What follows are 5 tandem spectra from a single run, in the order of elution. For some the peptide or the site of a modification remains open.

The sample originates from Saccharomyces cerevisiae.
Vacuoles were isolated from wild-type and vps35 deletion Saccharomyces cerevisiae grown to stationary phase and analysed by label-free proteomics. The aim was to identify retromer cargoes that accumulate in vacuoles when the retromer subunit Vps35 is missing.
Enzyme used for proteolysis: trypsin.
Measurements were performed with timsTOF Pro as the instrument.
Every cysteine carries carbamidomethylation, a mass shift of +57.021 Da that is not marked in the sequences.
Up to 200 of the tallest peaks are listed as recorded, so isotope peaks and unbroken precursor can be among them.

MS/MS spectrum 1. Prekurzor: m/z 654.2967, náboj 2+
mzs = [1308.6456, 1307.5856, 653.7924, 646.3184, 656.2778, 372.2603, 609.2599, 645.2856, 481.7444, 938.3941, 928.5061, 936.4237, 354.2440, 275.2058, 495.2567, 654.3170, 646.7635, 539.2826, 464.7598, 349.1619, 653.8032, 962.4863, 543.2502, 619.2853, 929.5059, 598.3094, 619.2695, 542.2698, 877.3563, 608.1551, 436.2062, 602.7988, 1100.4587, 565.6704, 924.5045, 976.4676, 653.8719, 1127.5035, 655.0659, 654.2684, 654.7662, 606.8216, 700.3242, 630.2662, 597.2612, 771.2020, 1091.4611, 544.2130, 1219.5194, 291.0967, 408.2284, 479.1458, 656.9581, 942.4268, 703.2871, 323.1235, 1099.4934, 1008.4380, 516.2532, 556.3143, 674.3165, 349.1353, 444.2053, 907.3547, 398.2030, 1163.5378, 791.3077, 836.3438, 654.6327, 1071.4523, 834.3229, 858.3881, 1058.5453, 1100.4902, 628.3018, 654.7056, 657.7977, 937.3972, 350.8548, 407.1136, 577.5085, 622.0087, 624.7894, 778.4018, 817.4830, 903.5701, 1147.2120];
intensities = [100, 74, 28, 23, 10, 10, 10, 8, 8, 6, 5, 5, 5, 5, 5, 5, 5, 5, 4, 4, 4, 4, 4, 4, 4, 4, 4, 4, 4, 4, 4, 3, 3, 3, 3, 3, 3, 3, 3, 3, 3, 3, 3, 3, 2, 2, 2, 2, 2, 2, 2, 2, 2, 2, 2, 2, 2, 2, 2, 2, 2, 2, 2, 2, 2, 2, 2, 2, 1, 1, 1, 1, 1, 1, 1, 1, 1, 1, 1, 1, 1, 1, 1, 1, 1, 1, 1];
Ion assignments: 1307.5856 (parent); 645.2856 (parent-H2O^2); 936.4237 (y10); 436.2062 (y4); 544.2130 (b5); 1219.5194 (y12-NH3); 1099.4934 (y11); 1100.4902 (y11 isotope)
What it could be: {"AHYGDGTAVSDSK": "low, 55%"}

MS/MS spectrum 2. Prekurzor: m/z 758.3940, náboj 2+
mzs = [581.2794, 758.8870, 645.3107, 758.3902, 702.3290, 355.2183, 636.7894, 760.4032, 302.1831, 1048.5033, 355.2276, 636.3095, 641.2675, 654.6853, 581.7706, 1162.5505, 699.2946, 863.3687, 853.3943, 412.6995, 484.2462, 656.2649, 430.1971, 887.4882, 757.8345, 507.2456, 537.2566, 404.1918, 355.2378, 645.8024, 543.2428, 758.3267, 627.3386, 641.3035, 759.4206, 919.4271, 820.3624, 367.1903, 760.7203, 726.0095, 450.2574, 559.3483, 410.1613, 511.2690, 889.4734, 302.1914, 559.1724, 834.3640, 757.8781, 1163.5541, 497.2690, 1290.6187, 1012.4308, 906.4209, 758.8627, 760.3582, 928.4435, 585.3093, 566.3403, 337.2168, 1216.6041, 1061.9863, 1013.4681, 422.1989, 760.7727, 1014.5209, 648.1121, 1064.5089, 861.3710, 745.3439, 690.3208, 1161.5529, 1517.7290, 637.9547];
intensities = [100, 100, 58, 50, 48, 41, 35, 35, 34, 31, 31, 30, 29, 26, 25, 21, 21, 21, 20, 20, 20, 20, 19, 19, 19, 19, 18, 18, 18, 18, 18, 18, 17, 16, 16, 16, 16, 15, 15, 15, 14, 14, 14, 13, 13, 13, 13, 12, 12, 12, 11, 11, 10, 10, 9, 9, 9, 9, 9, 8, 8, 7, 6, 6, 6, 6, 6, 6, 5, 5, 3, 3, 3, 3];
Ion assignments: 581.2794 (y11^2); 645.3107 (y12^2); 758.3902 (parent^2); 636.7894 (y12-NH3^2); 636.3095 (y12-H2O^2); 404.1918 (int. QQF); 355.2378 (b3); 906.4209 (y8); 337.2168 (b3-H2O); 1064.5089 (y10); 1161.5529 (y11)
What it could be: {"IIQPSASDQQFPGK": "very low, 35%"}

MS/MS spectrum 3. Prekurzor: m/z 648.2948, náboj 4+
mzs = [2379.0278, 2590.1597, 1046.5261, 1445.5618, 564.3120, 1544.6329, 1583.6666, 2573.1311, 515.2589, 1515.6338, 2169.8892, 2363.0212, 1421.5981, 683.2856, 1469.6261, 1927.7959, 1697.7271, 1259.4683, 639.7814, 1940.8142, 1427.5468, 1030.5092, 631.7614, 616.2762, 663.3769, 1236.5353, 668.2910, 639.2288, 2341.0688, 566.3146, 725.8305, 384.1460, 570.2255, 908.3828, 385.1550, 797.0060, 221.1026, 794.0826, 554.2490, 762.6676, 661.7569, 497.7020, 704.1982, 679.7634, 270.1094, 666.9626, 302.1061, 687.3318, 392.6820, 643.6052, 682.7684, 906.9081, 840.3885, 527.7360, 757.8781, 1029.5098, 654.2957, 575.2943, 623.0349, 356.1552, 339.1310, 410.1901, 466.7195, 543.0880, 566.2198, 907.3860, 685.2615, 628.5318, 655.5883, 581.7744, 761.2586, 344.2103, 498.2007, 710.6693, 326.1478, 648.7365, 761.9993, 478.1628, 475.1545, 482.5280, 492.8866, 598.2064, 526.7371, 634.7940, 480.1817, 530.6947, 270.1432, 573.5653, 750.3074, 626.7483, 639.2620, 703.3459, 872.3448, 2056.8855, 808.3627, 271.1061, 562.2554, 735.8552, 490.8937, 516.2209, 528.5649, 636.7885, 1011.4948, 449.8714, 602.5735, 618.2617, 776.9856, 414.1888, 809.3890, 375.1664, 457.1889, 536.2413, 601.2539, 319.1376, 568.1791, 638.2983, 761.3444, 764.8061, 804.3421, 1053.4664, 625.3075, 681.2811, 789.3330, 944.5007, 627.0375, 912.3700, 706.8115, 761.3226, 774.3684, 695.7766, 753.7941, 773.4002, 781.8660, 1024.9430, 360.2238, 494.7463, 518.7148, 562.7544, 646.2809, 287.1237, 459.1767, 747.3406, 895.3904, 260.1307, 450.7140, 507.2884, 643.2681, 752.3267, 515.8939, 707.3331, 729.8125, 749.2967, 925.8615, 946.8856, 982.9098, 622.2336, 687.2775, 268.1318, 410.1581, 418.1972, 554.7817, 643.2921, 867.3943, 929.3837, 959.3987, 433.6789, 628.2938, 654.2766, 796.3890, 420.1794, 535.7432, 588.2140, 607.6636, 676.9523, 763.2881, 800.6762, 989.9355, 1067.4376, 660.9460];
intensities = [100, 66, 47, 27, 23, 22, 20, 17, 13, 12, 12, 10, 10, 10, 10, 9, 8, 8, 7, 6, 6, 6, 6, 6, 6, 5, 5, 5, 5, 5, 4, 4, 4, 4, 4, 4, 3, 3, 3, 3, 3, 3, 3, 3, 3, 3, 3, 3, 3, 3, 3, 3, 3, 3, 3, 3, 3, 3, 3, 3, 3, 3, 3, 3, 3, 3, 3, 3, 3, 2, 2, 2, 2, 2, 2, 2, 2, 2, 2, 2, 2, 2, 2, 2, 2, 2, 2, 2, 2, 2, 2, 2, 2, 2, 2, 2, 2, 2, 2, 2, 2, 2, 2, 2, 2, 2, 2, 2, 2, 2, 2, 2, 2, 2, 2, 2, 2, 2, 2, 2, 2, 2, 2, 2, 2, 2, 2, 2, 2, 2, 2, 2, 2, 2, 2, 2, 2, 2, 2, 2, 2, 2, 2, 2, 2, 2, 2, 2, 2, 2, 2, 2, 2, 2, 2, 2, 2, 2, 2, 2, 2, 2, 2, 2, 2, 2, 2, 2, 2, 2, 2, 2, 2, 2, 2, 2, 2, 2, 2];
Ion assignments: none made
What it could be: unknown

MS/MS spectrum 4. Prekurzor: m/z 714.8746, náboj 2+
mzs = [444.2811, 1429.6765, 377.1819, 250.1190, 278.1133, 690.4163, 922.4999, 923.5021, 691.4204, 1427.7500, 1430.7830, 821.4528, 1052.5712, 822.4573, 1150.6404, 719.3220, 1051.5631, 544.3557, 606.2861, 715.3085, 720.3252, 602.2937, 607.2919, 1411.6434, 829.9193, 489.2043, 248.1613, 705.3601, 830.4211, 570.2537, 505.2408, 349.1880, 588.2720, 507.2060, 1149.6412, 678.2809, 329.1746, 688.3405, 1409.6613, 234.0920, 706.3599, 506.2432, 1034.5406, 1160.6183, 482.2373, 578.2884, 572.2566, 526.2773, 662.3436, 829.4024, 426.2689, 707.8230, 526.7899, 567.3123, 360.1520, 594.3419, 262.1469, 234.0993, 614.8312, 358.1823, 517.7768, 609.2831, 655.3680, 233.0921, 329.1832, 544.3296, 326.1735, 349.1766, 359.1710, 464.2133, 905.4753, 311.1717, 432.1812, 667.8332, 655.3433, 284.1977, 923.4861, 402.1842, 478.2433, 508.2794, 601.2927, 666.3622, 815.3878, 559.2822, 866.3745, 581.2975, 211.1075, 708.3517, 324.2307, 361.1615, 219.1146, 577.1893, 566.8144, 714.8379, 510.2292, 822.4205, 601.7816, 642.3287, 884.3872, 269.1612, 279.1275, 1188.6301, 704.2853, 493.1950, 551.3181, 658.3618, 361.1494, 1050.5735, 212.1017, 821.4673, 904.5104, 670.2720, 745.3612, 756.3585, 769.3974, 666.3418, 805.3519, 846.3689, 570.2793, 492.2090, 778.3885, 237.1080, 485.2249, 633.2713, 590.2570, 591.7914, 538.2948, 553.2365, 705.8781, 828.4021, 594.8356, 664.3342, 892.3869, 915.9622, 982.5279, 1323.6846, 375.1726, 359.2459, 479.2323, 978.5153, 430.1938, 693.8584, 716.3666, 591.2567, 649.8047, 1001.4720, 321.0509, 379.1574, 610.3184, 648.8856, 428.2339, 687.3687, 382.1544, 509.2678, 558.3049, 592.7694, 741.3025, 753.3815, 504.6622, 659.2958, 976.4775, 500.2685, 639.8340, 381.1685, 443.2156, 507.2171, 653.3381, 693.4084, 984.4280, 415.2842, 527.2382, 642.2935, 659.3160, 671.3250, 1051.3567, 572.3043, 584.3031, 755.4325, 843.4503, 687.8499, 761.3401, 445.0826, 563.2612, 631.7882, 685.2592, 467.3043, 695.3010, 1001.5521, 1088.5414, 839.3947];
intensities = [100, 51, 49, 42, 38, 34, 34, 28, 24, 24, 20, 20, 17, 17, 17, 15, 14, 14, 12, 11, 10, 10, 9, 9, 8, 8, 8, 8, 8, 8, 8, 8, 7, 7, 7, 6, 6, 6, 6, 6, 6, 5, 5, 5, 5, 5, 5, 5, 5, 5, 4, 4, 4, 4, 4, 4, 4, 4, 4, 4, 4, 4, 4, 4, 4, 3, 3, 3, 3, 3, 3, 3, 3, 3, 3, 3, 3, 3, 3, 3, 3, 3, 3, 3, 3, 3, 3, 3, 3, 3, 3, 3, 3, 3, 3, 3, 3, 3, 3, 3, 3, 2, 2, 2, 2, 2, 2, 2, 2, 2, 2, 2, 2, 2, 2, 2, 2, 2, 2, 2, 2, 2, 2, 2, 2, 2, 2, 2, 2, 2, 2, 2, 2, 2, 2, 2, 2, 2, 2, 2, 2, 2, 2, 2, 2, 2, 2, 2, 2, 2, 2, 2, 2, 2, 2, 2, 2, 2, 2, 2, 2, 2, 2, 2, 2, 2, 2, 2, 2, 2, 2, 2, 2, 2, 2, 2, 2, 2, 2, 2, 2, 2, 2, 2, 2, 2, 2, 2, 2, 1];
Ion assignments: none made
What it could be: none found
A peptide near this m/z would explain some peaks: NYVQTMFVPVTK (2+, m/z 713.87): 248.1613 (y2); 278.1133 (b2); 377.1819 (b3); 444.2811 (y4); 505.2408 (b4); 606.2861 (b5); 690.4163 (y6); 1149.6412 (y10)

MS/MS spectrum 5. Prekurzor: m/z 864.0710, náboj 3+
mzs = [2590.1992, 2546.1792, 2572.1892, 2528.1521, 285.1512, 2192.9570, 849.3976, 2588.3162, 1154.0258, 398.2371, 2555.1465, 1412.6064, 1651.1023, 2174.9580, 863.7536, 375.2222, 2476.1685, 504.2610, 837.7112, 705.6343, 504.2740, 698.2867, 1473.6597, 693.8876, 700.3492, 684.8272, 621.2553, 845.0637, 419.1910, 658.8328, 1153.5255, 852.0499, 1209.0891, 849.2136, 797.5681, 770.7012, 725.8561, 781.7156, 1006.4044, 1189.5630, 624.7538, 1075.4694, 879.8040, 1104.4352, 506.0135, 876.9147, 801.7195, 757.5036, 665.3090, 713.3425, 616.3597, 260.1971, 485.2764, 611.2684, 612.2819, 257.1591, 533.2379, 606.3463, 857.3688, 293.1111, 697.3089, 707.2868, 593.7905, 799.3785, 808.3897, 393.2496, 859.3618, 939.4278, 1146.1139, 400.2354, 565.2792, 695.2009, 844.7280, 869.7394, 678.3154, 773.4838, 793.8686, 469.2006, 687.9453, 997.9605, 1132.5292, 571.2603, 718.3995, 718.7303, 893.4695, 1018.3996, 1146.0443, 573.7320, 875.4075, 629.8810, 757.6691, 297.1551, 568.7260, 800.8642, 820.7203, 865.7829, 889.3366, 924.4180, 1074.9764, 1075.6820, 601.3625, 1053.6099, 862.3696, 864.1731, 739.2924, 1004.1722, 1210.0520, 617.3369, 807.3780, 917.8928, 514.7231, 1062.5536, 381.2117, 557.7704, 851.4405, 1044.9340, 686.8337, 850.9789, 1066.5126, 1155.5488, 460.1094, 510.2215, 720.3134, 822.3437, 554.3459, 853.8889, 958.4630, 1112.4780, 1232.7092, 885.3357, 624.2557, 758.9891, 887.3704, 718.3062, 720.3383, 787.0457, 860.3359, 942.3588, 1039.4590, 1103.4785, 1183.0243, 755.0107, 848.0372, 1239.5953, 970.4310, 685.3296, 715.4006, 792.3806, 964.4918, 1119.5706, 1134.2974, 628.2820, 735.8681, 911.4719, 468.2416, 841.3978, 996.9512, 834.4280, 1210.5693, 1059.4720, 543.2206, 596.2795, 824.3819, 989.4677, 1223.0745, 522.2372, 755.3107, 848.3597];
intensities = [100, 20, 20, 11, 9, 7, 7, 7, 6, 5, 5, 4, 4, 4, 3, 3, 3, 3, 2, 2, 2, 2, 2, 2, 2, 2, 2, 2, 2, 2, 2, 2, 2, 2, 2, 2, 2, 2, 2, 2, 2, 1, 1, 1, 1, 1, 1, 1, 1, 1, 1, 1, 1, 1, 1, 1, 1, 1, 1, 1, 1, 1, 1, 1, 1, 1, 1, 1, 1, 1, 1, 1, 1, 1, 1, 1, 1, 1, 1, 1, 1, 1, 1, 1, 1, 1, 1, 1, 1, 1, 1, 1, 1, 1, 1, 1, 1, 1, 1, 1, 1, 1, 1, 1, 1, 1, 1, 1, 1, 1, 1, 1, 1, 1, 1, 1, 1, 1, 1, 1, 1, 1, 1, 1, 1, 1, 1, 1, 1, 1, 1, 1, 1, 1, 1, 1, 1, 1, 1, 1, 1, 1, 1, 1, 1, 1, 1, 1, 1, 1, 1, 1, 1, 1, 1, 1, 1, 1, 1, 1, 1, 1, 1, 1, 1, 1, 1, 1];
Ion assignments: 2590.1992 (parent); 285.1512 (b3); 2192.9570 (y19); 398.2371 (b4); 2174.9580 (y19-H2O); 2476.1685 (y22); 1153.5255 (y20^2); 485.2764 (b5); 257.1591 (a3); 565.2792 (y5); 800.8642 (y14-H2O^2); 1210.0520 (y21^2); 514.7231 (y9-NH3^2); 381.2117 (b4-NH3); 468.2416 (b5-NH3)
What it could be: {"NGLISETEKKQETSNHDNTDTTK": "very low, 25%", "NGIINLDNSQFFNDEIQFCSSK": "very low, 5%"}
Different peptides fit this precursor.